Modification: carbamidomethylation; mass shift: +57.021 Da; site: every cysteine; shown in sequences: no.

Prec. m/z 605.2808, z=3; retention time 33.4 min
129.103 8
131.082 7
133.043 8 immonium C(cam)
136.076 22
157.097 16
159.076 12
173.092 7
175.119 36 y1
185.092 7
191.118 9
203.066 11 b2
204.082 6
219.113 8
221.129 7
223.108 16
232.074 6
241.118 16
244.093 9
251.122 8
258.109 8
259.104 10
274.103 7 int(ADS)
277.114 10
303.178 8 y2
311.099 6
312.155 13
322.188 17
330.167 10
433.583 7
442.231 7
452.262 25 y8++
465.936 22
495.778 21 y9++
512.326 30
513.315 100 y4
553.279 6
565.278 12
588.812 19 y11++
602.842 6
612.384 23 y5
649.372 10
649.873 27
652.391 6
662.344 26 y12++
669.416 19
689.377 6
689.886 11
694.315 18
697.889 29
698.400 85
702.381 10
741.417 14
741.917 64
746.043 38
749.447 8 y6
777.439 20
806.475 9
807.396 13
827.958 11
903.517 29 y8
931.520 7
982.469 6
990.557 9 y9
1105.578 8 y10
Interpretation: SN[+0.9840]GCAFADSPGHVPIQR 95%
Mods: deamidation on N2
Molecular formula: C76H116N24O26S
Precursor mass error: -0.4 ppm
Intensity explained: 32%
Cleavages seen: 11 of 16
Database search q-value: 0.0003
Source protein: Uncharacterized protein (FRAAL6597, Q0RBG6)
Organism: Frankia alni
Neutral mass: 1812.821 Da
Order not shown by the fragments: S1-N2, G3-A5, P10-G11, P14-I15

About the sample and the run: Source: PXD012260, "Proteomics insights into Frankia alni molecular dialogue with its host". The sample under study is from Frankia alni ACN14a. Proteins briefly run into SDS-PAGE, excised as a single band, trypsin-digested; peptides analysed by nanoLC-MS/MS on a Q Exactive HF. The proteins were cleaved with trypsin.